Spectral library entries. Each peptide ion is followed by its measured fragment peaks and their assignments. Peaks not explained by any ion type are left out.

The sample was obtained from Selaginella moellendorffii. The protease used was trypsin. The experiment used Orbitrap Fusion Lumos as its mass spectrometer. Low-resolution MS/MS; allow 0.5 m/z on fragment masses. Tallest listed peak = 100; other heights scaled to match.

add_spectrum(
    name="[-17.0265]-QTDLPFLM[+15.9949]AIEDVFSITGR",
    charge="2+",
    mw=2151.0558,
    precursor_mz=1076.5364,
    mzs=[533.54,680.58,685.54,798.51,856.57,894.79,904.20,1016.64,1023.74,1136.90,1207.87,1258.78,1354.97,1468.04,1472.94,1620.10,1621.14,1802.00],
    intensities=[26,20,11,15,100,27,10,10,17,11,18,18,18,11,26,40,12,41],
    ann=["y5+","y6+","b6+","b7+","y15++","y8+","y16-H2O++","b9+","y9+","y10+","y11+","b11+","y12+","y13+","b13+","b14+","b14+ 13C","b16-H2O+"]
)
Match confidence: very strong, 99%

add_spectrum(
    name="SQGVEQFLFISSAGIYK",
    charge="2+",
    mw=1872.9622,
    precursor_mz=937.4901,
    mzs=[638.69,639.65,725.72,726.68,758.63,776.71,838.82,839.78,871.76,889.76,890.77,985.90,986.85,1018.79,1036.84,1037.85,1098.99,1099.95,1131.87,1132.90,1149.94,1236.90,1246.03,1246.99,1374.06,1375.05,1503.16,1504.11,1565.13,1566.12,1659.24],
    intensities=[27,10,86,37,13,13,55,27,14,23,15,100,62,19,20,14,67,44,10,12,31,13,46,38,29,28,40,41,10,12,12],
    ann=["y6+","y6+ 13C","y7+","y7+ 13C","b7-H2O+","b7+","y8+","y8+ 13C","b8-H2O+","b8+","b8+ 13C","y9+","y9+ 13C","b9-H2O+","b9+","b9+ 13C","y10+","y10+ 13C","b10-H2O+","b10-NH3+","b10+","b11+","y11+","y11+ 13C","y12+","y12+ 13C","y13+","y13+ 13C","b15+","b15+ 13C","y15+"]
)
Match confidence: very strong, 99%

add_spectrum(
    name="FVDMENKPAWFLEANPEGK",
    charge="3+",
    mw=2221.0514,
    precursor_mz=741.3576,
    mzs=[362.32,430.35,544.52,596.10,610.15,615.55,616.59,622.47,683.74,719.53,726.62,801.33,804.79,840.26,856.84,857.69,858.66,864.69,865.77,897.38,931.13,988.88,1004.70,1005.76,1032.72,1218.82,1219.81,1365.93],
    intensities=[5,13,14,6,6,27,8,4,20,9,11,12,20,17,5,32,11,7,17,19,8,100,12,5,5,8,5,5],
    ann=["b3+","y4+","y5+","y10++","b10++","y6+","y6+ 13C","b5+","b11++","b6-NH3+","y7-H2O+","y14++","b13++","b14++","y15-H2O++","y8+","y8+ 13C","b7+","y15++","b15++","y16++","y17++","y9+","y9+ 13C","b9+","b10+","b10+ 13C","b11+"]
)
Match confidence: very strong, 99%